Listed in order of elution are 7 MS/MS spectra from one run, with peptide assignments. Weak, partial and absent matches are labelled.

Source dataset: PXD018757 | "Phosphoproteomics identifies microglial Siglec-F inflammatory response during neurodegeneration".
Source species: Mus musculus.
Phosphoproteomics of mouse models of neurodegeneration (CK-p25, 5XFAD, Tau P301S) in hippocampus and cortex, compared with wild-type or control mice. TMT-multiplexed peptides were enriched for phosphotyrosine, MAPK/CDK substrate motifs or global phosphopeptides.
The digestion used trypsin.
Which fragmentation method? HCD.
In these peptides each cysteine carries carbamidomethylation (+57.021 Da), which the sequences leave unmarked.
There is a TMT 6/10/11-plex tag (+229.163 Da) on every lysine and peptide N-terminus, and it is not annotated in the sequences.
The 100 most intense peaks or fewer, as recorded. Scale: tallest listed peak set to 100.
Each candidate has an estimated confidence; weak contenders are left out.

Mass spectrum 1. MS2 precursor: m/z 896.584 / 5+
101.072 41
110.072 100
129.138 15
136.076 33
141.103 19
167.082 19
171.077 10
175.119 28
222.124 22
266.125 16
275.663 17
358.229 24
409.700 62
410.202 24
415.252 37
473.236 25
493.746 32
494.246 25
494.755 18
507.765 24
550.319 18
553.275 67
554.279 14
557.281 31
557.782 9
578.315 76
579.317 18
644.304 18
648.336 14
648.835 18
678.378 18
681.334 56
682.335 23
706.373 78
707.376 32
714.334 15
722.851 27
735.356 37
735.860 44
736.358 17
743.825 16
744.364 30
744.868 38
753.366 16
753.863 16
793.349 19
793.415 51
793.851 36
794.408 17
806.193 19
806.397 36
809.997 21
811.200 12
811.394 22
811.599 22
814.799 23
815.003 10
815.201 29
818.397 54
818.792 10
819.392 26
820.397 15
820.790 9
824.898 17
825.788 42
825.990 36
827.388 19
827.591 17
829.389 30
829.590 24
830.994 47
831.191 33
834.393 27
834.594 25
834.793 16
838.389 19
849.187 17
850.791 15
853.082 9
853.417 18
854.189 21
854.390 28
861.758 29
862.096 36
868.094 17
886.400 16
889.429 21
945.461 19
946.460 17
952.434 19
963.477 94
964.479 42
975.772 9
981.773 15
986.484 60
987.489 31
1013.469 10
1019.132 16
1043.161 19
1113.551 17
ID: QGYQSTS[Phospho]PALS[Phospho]PT[Phospho]HQNSHYRPSPPHTS[Phospho]PAHQGASYR
Estimated confidence: long shot
Not ruled out: QGYQSTS[Phospho]PALS[Phospho]PTHQNSHYRPS[Phospho]PPHT[Phospho]SPAHQGASYR [long shot]; QGYQSTS[Phospho]PALS[Phospho]PTHQNSHYRPSPPHT[Phospho]S[Phospho]PAHQGASYR [long shot]; QGYQSTS[Phospho]PALSPT[Phospho]HQNSHYRPS[Phospho]PPHT[Phospho]SPAHQGASYR [long shot]
Peak labels, assuming the first: Imm-H (110.07), b7-H3PO4+ (963.48), b4+ (706.37), b3+ (578.32), y5+ (553.28), y7++ (409.70), y9+ (986.48), y6+ (681.33), y7+ (818.40), b5+ (793.42), b7-H3PO4+ 13C (964.48), Imm-Q (101.07), y14-H3PO4++ 13C (744.87), b2+ (415.25), y14++ 13C (793.85), Imm-Y (136.08), b4+ 13C (707.38), y9++ (493.75), y9+ 13C (987.49), y14-H3PO4++ (744.36), y1+ (175.12), y9++ 13C (494.25), y7++ 13C (410.20), b1+ (358.23), y6+ 13C (682.34), y8+ (889.43), y14++ (793.35), a3+ (550.32), b3+ 13C (579.32), a4+ (678.38), reporter (129.14), y5+ 13C (554.28)

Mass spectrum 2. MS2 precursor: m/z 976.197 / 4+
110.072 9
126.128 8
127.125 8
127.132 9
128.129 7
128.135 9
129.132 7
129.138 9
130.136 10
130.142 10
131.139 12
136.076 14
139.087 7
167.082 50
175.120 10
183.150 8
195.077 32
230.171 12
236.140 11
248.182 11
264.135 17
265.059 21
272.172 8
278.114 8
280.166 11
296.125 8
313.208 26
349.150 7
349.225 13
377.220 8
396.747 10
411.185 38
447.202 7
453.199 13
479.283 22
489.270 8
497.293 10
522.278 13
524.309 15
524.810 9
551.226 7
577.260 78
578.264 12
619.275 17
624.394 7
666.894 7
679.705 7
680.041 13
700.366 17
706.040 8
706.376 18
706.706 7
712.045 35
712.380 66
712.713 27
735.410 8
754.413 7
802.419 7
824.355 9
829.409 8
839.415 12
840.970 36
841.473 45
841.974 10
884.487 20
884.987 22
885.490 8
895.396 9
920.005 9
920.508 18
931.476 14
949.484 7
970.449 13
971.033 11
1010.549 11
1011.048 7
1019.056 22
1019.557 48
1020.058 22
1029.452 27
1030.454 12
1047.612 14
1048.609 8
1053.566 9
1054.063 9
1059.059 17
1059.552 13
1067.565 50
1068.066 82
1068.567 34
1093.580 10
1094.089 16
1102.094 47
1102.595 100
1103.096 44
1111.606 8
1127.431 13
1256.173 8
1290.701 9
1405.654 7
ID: T[Phospho]PS[Phospho]PPEEPS[Phospho]PLPS[Phospho]PTASPNHTLAPASPAPVRPR
Estimated confidence: near certain
Peak labels: y22-H3PO4++ 13C (1102.60), b3-H3PO4+ (577.26), y20++ 13C (1019.56), y22-H3PO4++ (1102.09), y16++ 13C (841.47), y22-H3PO4++ 13C2 (1103.10), b1+ (411.19), y16++ (840.97), b7-H3PO4+ (1029.45), y17++ 13C (884.99), y20++ (1019.06), y20++ 13C2 (1020.06), y17++ (884.49), y18++ 13C (920.51), y10++ (524.31), y10+ (1047.61), int(PPEE) (453.20), b7+ (1127.43), y20+++ 13C (680.04), reporter (131.14), b3-H3PO4+ 13C (578.26), b7-H3PO4+ 13C (1030.45), intact tag (230.17), y20-NH3++ (1010.55), y7++ (396.75), reporter (130.14), y1+ (175.12), reporter (130.14), y16++ 13C2 (841.97), y10++ 13C (524.81), y21-H3PO4++ (1053.57), reporter (128.14), y18++ (920.01), y21-H3PO4++ 13C (1054.06), reporter (127.13), Imm-H (110.07), reporter (129.14), y10+ 13C (1048.61), y17++ 13C2 (885.49), reporter (126.13), reporter (127.13), y2+ (272.17), reporter (129.13), y13++ (666.89), reporter (128.13), y20+++ (679.71), y20-NH3++ 13C (1011.05), y5+ (624.39)

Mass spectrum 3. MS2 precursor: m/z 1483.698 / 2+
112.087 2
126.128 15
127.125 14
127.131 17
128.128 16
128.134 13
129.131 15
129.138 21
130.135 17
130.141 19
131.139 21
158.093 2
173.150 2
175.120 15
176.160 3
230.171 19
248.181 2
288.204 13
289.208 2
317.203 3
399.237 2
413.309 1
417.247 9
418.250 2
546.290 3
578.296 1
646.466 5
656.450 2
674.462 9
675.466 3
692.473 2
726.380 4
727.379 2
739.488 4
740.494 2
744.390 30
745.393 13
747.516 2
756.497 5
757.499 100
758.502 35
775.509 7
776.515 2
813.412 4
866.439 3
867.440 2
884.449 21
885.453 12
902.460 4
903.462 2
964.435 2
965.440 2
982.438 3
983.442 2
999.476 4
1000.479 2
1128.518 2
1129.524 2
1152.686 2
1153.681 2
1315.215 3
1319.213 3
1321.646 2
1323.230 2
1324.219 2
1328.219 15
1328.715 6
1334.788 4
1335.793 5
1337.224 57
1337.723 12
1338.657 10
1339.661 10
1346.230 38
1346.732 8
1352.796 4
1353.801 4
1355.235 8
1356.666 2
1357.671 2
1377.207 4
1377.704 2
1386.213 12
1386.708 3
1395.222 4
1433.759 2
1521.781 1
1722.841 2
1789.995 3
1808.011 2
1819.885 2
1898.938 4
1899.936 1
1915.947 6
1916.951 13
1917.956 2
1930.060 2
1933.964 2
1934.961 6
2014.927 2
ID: SKTPPS[Phospho]NLS[Phospho]PIEDAS[Phospho]PTEELR
Estimated confidence: very likely
Not ruled out: SKT[Phospho]PPSNLS[Phospho]PIEDAS[Phospho]PTEELR [long shot]
Taxon: Mus musculus
Peak labels, assuming the first: b3-H2O+ (757.50), b3-H2O+ 13C (758.50), y6+ (744.39), y8-H3PO4+ (884.45), reporter (131.14), reporter (129.14), reporter (130.14), intact tag (230.17), reporter (130.14), reporter (127.13), reporter (128.13), reporter (126.13), reporter (129.13), y1+ (175.12), reporter (127.13), reporter (128.13), y6+ 13C (745.39), y2+ (288.20), y8-H3PO4+ 13C (885.45), y12-H3PO4+ 13C (1339.66), y12-H3PO4+ (1338.66), y3+ (417.25), b2+ (674.46), b3+ (775.51), a2+ (646.47), y6-H2O+ (726.38), y9-H3PO4+ (999.48), y7-H3PO4+ (813.41), y4+ (546.29), b1+ (317.20), b2+ 13C (675.47), y6-H2O+ 13C (727.38), b3+ 13C (776.52), a3+ (747.52), y2+ 13C (289.21), y10-H3PO4+ (1128.52), y3-H2O+ (399.24), y9-H3PO4+ 13C (1000.48), y1-NH3+ (158.09), Imm-R-NH3 (112.09), y3+ 13C (418.25), b7-H3PO4+ 13C (1153.68), y10-H3PO4+ 13C (1129.52), b2-H2O+ (656.45), b7-H3PO4+ (1152.69)

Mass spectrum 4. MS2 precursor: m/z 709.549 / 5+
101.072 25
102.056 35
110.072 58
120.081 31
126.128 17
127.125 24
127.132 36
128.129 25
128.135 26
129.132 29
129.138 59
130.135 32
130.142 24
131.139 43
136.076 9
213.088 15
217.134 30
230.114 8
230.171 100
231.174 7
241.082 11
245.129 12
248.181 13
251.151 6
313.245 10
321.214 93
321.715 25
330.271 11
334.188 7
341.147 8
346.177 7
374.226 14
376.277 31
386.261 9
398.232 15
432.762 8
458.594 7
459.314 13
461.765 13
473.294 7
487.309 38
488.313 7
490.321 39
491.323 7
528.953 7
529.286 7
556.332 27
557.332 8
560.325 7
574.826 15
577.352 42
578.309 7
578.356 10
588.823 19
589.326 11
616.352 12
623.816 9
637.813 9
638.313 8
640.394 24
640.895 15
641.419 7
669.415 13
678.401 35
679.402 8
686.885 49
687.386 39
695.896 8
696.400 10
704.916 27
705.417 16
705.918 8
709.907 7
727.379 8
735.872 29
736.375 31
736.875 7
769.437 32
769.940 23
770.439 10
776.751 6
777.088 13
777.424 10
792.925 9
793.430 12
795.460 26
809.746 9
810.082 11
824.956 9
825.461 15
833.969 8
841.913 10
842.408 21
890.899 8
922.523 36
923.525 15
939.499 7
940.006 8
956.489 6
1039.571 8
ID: SGIS[Phospho]LGS[Phospho]PFHLT[Phospho]PDQEEKPFTSNK
Estimated confidence: very likely
Taxon: Mus musculus
Peak labels: intact tag (230.17), reporter (129.14), Imm-H (110.07), reporter (131.14), y3+ (577.35), y2+ (490.32), b3+ (487.31), reporter (127.13), y6+ (922.52), Imm-E (102.06), y4+ (678.40), reporter (130.14), y9++ (769.44), y1+ (376.28), Imm-F (120.08), reporter (129.13), y8++ (704.92), b4-H3PO4+ (556.33), reporter (128.14), Imm-Q (101.07), reporter (128.13), reporter (130.14), y7++ (640.39), reporter (127.13), y9++ 13C (769.94), reporter (126.13), y8++ 13C (705.42), y5+ (825.46), y6+ 13C (923.53), y7++ 13C (640.90), b2+ (374.23), y6++ (461.77), b5-H3PO4+ (669.42), a3+ (459.31), int(EEK) (616.35), y8-NH3++ (696.40), y3+ 13C (578.36), y9++ 13C2 (770.44), b10-H3PO4++ (637.81), y10-NH3++ (824.96), y4+ 13C (679.40), b10-H3PO4++ 13C (638.31), b14-H3PO4++ (890.90), y12++ 13C (940.01), y8++ 13C2 (705.92), b4-H3PO4+ 13C (557.33), int(PDQ) (341.15), y12++ (939.50), y2+ 13C (491.32), intact tag 13C (231.17), y2-NH3+ (473.29), y3-NH3+ (560.33), b3+ 13C (488.31), int(PFT) (346.18), int(PDQEEK) (956.49)

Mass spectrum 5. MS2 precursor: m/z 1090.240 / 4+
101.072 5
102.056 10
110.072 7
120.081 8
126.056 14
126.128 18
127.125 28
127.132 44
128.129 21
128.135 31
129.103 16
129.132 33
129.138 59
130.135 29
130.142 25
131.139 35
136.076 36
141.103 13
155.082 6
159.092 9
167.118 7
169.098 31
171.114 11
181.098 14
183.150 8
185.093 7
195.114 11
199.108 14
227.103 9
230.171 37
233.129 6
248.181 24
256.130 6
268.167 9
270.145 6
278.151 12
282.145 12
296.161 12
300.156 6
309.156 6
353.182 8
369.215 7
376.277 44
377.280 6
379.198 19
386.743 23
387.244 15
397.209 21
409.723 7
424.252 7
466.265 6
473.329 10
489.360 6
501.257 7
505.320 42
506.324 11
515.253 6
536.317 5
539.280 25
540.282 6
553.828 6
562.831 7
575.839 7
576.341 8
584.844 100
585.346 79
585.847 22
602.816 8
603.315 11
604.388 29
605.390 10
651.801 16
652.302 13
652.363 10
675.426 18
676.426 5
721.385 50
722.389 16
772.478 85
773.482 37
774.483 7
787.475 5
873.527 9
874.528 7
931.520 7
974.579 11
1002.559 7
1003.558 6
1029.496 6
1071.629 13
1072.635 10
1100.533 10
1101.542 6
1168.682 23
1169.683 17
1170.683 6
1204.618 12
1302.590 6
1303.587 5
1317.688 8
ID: GHDLS[Phospho]PLASDILT[Phospho]NTS[Phospho]GSM[Oxidation]DEGDDYLPPTTPAVEK
Estimated confidence: long shot
Not ruled out: GHDLS[Phospho]PLASDILT[Phospho]NTSGS[Phospho]M[Oxidation]DEGDDYLPPTTPAVEK [long shot]; GHDLS[Phospho]PLASDILT[Phospho]NT[Phospho]SGSM[Oxidation]DEGDDYLPPTTPAVEK [long shot]; GHDLS[Phospho]PLASDILTNTS[Phospho]GS[Phospho]M[Oxidation]DEGDDYLPPTTPAVEK [long shot]
Peak labels, assuming the first: y9++ (584.84), y5+ (772.48), y9++ 13C (585.35), reporter (129.14), b5-H3PO4+ (721.39), reporter (127.13), y1+ (376.28), y2+ (505.32), intact tag (230.17), y5+ 13C (773.48), Imm-Y (136.08), reporter (131.14), reporter (129.13), reporter (128.14), int(PA) (169.10), y3+ (604.39), reporter (130.14), reporter (127.13), reporter (130.14), b3+ (539.28), y5++ (386.74), y9+ (1168.68), y9++ 13C2 (585.85), reporter (128.13), int(PPTT) (397.21), reporter (126.13), y4+ (675.43), y9+ 13C (1169.68), b10++ (651.80), b5-H3PO4+ 13C (722.39), y5++ 13C (387.24), int(PT) (199.11), int(PT-H2O) (181.10), b10++ 13C (652.30), int(PA-CO) (141.10), y8+ (1071.63), b10-H3PO4+ (1204.62), int(PPT-H2O) (278.15), int(PTT-H2O) (282.15), int(PPT) (296.16), y2+ 13C (506.32), int(PP) (195.11), b10-H3PO4++ 13C (603.32), int(AV) (171.11), y7+ (974.58), b4+ (652.36), y3+ 13C (605.39), y8+ 13C (1072.64), Imm-E (102.06), b8+ (1100.53), y6+ (873.53), int(PAV) (268.17), b10-H3PO4++ (602.82), y9-H2O++ 13C (576.34), b2+ (424.25), int(PLAS) (369.22), b6-H3PO4++ (409.72), Imm-H (110.07), y5+ 13C2 (774.48), int(PP-CO) (167.12), y9-H2O++ (575.84), b8-H3PO4+ (1002.56), y6+ 13C (874.53), b7-H3PO4+ (931.52), y9+ 13C2 (1170.68), b3+ 13C (540.28), b8+ 13C (1101.54), b8-H3PO4+ 13C (1003.56), b10+ (1302.59), int(PTT) (300.16), b7-H3PO4++ (466.27), b7++ (515.25), b3++ (270.15), y1+ 13C (377.28), b7+ (1029.50), b10+ 13C (1303.59), y8++ (536.32), y4+ 13C (676.43)

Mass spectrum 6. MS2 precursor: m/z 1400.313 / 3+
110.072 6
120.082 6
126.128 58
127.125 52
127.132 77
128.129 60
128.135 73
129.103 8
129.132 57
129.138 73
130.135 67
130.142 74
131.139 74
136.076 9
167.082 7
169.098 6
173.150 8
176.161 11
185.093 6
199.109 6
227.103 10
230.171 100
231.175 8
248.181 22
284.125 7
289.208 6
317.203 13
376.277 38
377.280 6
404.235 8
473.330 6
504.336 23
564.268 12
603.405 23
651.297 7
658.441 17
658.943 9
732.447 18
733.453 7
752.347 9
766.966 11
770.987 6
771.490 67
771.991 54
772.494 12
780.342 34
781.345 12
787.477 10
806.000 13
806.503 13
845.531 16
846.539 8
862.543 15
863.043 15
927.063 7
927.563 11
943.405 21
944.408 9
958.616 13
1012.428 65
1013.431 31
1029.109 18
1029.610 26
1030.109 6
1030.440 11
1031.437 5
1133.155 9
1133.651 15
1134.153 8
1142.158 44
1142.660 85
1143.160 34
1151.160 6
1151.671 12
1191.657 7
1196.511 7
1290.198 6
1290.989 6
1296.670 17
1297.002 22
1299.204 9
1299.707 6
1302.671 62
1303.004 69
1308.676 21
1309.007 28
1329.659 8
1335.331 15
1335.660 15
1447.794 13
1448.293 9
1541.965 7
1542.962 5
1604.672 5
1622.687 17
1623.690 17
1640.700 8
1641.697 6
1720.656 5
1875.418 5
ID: SSCSEYS[Phospho]PSIES[Phospho]DPEGFEIS[Phospho]PEKIIEVQK
Estimated confidence: very likely
Not ruled out: SSCSEYSPS[Phospho]IES[Phospho]DPEGFEIS[Phospho]PEKIIEVQK [long shot]
Taxon: Mus musculus
Peak labels, assuming the first: intact tag (230.17), y16-H3PO4++ 13C (1142.66), reporter (127.13), reporter (130.14), reporter (131.14), reporter (128.14), reporter (129.14), reporter (130.14), y9++ (771.49), b7-H3PO4+ (1012.43), reporter (128.13), reporter (126.13), reporter (129.13), y9++ 13C (771.99), reporter (127.13), y16-H3PO4++ (1142.16), y1+ (376.28), b5+ (780.34), y16-H3PO4++ 13C2 (1143.16), b7-H3PO4+ 13C (1013.43), y14-H3PO4++ 13C (1029.61), y3+ (603.41), y2+ (504.34), b6+ (943.41), y14-H3PO4++ (1029.11), y4+ (732.45), y7++ (658.44), y5+ (845.53), y11-H3PO4++ 13C (863.04), y11-H3PO4++ (862.54), y6+ (958.62), y10-H3PO4++ 13C (806.50), b1+ (317.20), y10-H3PO4++ (806.00), y9++ 13C2 (772.49), b3+ (564.27), b5+ 13C (781.35), y12-H3PO4++ 13C (927.56), int(PE) (227.10), Imm-Y (136.08), y7++ 13C (658.94), a5+ (752.35), b6+ 13C (944.41), intact tag 13C (231.18), b2+ (404.24), y5+ 13C (846.54), y12-H3PO4++ (927.06), b4+ (651.30), y9+ (1541.97), int(PEG) (284.13), int(PS-H2O) (167.08), y4+ 13C (733.45), b9-H3PO4+ (1196.51), y1+ 13C (377.28), Imm-F (120.08), int(PS) (185.09), y14-H3PO4++ 13C2 (1030.11), int(PE-CO) (199.11), a1+ (289.21), b13-H3PO4+ (1720.66), y9+ 13C (1542.96)

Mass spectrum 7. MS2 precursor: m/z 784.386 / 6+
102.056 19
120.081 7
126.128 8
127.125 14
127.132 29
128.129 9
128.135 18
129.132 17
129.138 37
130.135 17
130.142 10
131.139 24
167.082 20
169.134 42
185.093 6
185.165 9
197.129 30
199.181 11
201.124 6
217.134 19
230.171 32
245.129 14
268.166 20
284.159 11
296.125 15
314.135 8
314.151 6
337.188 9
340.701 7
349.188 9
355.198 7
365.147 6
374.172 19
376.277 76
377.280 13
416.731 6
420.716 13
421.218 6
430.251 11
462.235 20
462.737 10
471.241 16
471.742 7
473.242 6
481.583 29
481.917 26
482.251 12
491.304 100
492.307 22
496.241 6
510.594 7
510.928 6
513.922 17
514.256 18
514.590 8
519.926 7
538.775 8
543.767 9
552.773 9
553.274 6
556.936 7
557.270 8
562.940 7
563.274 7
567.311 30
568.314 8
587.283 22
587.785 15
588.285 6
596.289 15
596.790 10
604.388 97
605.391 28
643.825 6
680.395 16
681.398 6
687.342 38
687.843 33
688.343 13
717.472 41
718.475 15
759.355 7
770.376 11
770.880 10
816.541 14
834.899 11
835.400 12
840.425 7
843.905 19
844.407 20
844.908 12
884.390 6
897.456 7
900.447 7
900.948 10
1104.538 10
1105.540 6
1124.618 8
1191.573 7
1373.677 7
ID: AEHICTYSLS[Phospho]PSELPVASVEKDS[Phospho]PES[Phospho]PFEVIIDK
Estimated confidence: toss-up
Not ruled out: AEHICTYSLS[Phospho]PSELPVAS[Phospho]VEKDS[Phospho]PESPFEVIIDK [long shot]; AEHICTYSLS[Phospho]PSELPVAS[Phospho]VEKDSPES[Phospho]PFEVIIDK [long shot]; AEHICTYS[Phospho]LSPSELPVASVEKDS[Phospho]PES[Phospho]PFEVIIDK [long shot]
Taxon: Mus musculus
Peak labels, assuming the first: y2+ (491.30), y3+ (604.39), y1+ (376.28), int(PV-CO) (169.13), y4+ (717.47), b10-H3PO4++ (687.34), reporter (129.14), b10-H3PO4++ 13C (687.84), intact tag (230.17), int(PV) (197.13), b3+ (567.31), reporter (127.13), y3+ 13C (605.39), reporter (131.14), y2+ 13C (492.31), b8-H2O++ (587.28), b13-H3PO4++ 13C (844.41), int(PS-H2O) (167.08), int(PVA) (268.17), b6-H2O++ (462.24), Imm-E (102.06), int(PFE) (374.17), b13-H3PO4++ (843.91), int(PF-CO) (217.13), reporter (128.14), reporter (130.14), reporter (129.13), b4+ (680.40), b6++ (471.24), b8++ (596.29), int(PSE-H2O) (296.13), b8-H2O++ 13C (587.79), y4+ 13C (718.48), reporter (127.13), y5+ (816.54), int(PF) (245.13), b5++ (420.72), y1+ 13C (377.28), b10-H3PO4++ 13C2 (688.34), b13-H3PO4++ 13C2 (844.91), b2+ (430.25), b3++ (284.16), reporter (130.14), b7+ (1104.54), b14-H3PO4++ 13C (900.95), b6-H2O++ 13C (462.74), b8++ 13C (596.79), b7++ (552.77), reporter (128.13), b7-H2O++ (543.77), b3+ 13C (568.31), int(PSE) (314.14), reporter (126.13), b14-H3PO4++ (900.45), Imm-F (120.08), int(PVAS) (355.20), b5+ (840.43), b10-H3PO4+ (1373.68), b6++ 13C (471.74), b4++ (340.70), b8+ (1191.57), b8-H2O++ 13C2 (588.29), int(PFEV) (473.24), b5++ 13C (421.22), b7+ 13C (1105.54), b4+ 13C (681.40), b7++ 13C (553.27), int(SL) (201.12), b9-H2O++ (643.83), int(PS) (185.09)